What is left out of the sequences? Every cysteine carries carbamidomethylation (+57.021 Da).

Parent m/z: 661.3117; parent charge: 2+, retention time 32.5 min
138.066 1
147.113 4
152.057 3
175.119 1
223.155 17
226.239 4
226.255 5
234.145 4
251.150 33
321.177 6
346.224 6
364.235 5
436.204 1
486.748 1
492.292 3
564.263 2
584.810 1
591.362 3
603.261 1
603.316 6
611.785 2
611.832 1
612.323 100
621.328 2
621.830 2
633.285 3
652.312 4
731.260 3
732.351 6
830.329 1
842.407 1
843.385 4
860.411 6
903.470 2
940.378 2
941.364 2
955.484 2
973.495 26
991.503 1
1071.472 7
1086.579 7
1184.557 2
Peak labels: 147.113 is y1+, 223.155 is a2+, 234.145 is y2+, 251.150 is b2+, 321.177 is y3+, 346.224 is b3-H2O+, 364.235 is b3+, 436.204 is y4+, 492.292 is b4+, 564.263 is y5+, 591.362 is b5+, 612.323 is prec-H3PO4++, 633.285 is y6-H3PO4+, 652.312 is prec-H2O++, 731.260 is y6+, 732.351 is y7-H3PO4+, 830.329 is y7+, 860.411 is y8-H3PO4+, 903.470 is b8-H3PO4+, 940.378 is y8-H2O+, 941.364 is y8-NH3+, 973.495 is y9-H3PO4+, 1071.472 is y9+, 1086.579 is y10-H3PO4+, 1184.557 is y10+
Best candidate: HLLQVS(+79.97)QDSSK
Assignment confidence: 0.99
Not ruled out: nothing close
Mods: phosphorylation on S6
Intensity explained: 87%
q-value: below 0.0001
Measured neutral mass: 1320.609 Da

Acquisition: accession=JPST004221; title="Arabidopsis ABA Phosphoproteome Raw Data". Sample origin: Arabidopsis thaliana. The sample: strain: Col-0; genotype: wild type; material: shoot; treatment: abscisic acid (ABA); dose: 50 µM; time: 90 min; extract: phosphopeptide enrichment (HAMMOC). The protease here was trypsin. MS/MS on Q Exactive, fragmentation by HCD.